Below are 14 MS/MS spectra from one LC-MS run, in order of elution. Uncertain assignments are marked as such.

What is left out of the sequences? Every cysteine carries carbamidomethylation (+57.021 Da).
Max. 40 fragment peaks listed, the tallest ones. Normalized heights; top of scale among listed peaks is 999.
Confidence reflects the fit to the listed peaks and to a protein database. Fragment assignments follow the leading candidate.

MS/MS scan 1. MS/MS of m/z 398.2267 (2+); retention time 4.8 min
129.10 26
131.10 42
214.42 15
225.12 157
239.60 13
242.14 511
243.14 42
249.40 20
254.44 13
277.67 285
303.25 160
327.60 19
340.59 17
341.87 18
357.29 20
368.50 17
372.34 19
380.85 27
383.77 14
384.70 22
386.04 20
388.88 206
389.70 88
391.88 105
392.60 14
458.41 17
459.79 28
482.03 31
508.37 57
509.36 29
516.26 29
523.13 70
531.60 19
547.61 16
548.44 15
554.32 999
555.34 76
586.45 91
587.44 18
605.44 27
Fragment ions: none
Match: no confident match

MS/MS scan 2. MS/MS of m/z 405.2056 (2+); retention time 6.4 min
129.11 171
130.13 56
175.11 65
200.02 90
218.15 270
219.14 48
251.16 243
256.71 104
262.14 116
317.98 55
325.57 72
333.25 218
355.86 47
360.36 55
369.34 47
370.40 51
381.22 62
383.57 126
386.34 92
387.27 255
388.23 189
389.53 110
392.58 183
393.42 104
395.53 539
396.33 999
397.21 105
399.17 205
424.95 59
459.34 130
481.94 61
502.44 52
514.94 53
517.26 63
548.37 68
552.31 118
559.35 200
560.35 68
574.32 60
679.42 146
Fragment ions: 218.15 (y2), 333.25 (y3), 517.26 (y5), 129.11 (y1-H2O), 200.02 (y2-H2O), 387.27 (y4-NH3), 459.34 (b4-H2O), 574.32 (b5-H2O), 396.33 (parent-H2O++)
Match: EYLADAK
P(correct): 70%

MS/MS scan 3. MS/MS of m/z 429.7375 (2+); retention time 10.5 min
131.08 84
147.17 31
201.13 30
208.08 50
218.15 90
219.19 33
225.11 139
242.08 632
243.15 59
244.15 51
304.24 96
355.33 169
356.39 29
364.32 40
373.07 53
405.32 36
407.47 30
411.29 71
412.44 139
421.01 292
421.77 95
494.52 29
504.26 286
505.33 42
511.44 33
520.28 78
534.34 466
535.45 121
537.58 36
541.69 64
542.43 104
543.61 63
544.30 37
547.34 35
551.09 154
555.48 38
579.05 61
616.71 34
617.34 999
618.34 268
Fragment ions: 304.24 (y2), 504.26 (y4), 617.34 (y5), 242.08 (b2), 355.33 (b3), 555.48 (b5), 225.11 (b2-NH3), 421.01 (parent-H2O++), 356.39 (b3 isotope), 505.33 (y4 isotope), 618.34 (y5 isotope)
Match: LQLAEER
P(correct): 55%

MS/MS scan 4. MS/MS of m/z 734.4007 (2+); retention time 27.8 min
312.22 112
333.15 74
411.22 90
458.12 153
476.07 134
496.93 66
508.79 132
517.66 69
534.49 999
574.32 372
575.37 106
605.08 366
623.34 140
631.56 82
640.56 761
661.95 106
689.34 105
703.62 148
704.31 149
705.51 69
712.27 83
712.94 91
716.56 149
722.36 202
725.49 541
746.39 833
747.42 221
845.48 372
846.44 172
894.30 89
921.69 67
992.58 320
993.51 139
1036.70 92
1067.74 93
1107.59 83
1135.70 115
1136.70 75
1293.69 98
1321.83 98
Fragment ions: 333.15 (y3), 1067.74 (y9), 534.49 (y9++), 640.56 (y11++), 1036.70 (b9), 1135.70 (b10), 1321.83 (b12), 631.56 (y11-H2O++), 1136.70 (b10 isotope)
Match: TSPDWRPPVVSVK
P(correct): 75%

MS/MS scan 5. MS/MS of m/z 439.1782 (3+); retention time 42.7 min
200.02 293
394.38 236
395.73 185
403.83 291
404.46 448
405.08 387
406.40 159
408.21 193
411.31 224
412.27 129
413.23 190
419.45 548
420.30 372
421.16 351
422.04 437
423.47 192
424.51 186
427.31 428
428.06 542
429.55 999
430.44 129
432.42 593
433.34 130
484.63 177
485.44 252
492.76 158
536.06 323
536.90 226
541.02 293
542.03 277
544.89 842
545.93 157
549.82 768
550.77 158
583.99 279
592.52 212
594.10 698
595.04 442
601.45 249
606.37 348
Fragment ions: none
Match: unknown

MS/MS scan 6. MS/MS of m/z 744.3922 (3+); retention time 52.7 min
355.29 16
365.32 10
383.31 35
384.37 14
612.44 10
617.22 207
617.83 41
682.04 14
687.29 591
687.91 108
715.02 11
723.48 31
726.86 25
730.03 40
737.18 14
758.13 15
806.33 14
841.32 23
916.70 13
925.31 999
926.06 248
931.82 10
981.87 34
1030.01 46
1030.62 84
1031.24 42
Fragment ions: 841.32 (y14++), 925.31 (y16++), 617.22 (y16+++), 981.87 (y17++), 1030.01 (y18++), 687.29 (y18+++), 383.31 (b4)
Match: ATPLPAYRPPQSYLMGLAER
P(correct): 60%

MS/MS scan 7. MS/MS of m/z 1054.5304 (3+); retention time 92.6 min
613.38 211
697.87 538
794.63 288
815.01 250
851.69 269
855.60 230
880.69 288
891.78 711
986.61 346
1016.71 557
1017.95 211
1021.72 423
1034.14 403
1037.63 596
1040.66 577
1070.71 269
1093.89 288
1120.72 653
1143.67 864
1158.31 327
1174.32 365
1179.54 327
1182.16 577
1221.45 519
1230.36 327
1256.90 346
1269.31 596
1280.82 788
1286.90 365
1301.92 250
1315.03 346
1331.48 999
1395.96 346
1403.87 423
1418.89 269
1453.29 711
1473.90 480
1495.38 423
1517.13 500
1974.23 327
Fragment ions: none
Match: no reliable match

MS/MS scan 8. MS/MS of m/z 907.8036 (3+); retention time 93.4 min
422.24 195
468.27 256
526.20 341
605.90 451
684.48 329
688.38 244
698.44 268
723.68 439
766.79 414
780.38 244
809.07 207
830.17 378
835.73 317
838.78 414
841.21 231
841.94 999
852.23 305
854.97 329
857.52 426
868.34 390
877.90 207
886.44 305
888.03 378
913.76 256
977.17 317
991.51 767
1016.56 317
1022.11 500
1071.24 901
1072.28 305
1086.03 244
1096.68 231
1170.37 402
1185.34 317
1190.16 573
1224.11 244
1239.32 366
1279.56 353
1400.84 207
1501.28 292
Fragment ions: none
Match: no confident match

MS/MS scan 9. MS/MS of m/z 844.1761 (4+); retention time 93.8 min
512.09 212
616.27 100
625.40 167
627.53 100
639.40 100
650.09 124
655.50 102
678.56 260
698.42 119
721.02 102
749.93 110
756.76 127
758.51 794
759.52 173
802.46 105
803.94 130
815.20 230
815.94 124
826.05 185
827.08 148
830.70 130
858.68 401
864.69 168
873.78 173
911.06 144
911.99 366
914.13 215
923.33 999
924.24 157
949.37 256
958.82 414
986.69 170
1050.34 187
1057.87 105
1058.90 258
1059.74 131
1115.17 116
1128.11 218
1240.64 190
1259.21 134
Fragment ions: 698.42 (y6), 650.09 (y11++), 678.56 (y12++), 758.51 (y13++), 815.20 (y14++), 858.68 (y15++), 923.33 (y16++), 958.82 (y17++), 1058.90 (y19++), 1115.17 (y20++), 986.69 (y26+++), 873.78 (b16++), 1240.64 (b11-H2O)
Match: EGDDLLYTHTISLAESLCGFQLVLTHLDGR
P(correct): 90%
Taxon: Trypanosoma brucei
Order not fixed by the main ion series: E1-D4, L5-T10, S12-L13, F20-L24, T25-R30

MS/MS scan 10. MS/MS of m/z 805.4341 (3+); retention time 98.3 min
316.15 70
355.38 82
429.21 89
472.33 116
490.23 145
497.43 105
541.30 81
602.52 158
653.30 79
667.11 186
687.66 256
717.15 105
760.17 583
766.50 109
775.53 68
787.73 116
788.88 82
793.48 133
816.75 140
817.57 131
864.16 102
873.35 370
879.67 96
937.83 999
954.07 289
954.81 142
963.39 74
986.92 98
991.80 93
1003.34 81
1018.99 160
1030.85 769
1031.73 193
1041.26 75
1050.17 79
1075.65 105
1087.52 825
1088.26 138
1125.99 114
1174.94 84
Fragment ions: 490.23 (y4), 602.52 (y10++), 667.11 (y11++), 760.17 (y13++), 816.75 (y14++), 873.35 (y15++), 937.83 (y16++), 1030.85 (y17++), 687.66 (y17+++), 1087.52 (y18++), 355.38 (b3), 541.30 (b4), 963.39 (b16++), 864.16 (y15-H2O++), 653.30 (b5-NH3), 766.50 (b6-NH3), 954.07 (b16-H2O++)
Match: QLLWELLSVEVRDEVDELTK
P(correct): 90%
Taxon: Trypanosoma brucei
Order not fixed by the main ion series: Q1-L2, S8-V9, V11-D16, E17-K20

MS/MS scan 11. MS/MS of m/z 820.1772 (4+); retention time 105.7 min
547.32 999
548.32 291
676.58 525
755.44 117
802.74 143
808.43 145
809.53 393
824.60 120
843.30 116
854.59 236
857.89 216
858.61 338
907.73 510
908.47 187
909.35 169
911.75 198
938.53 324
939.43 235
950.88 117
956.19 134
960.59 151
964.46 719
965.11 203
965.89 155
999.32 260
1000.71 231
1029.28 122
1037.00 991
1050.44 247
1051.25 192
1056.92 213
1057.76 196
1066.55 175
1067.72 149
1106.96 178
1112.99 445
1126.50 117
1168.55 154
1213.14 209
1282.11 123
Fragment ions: none
Match: unassigned

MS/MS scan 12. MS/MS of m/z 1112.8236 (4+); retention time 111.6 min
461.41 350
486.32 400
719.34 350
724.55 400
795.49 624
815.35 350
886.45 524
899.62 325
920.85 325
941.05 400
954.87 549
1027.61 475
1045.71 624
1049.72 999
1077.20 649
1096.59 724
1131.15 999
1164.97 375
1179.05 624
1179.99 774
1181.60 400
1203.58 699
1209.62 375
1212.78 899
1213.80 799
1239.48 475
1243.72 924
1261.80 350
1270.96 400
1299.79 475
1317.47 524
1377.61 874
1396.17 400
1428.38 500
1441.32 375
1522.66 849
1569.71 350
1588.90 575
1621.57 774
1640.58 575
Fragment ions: none
Match: none found

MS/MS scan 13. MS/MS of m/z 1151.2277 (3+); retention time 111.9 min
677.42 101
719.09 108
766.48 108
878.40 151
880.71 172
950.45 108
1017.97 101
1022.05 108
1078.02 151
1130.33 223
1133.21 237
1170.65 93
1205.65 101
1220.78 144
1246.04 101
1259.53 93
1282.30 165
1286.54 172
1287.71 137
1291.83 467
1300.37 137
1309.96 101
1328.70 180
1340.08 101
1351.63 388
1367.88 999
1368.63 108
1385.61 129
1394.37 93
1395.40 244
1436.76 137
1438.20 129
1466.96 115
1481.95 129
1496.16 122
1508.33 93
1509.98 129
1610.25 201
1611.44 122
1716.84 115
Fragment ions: none
Match: no reliable match

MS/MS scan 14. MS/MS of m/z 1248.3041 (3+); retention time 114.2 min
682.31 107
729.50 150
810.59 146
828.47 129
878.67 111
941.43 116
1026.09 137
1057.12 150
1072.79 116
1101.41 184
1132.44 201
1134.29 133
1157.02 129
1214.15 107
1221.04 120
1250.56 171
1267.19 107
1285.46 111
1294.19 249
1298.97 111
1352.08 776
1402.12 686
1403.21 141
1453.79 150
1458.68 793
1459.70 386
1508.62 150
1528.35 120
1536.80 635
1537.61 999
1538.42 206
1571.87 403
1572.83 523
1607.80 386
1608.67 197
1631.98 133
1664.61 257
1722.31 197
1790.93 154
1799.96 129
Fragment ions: none
Match: no confident match

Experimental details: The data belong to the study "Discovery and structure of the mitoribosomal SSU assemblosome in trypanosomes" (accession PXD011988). organism=Trypanosoma brucei brucei TREU927. Sample details: strain: TREU927; material: affinity-purified mitoribosomal small subunit assembly intermediate. The proteins had been digested by trypsin. Acquisition instrument: LTQ Orbitrap Elite. Fragment m/z values are accurate only to about 0.5.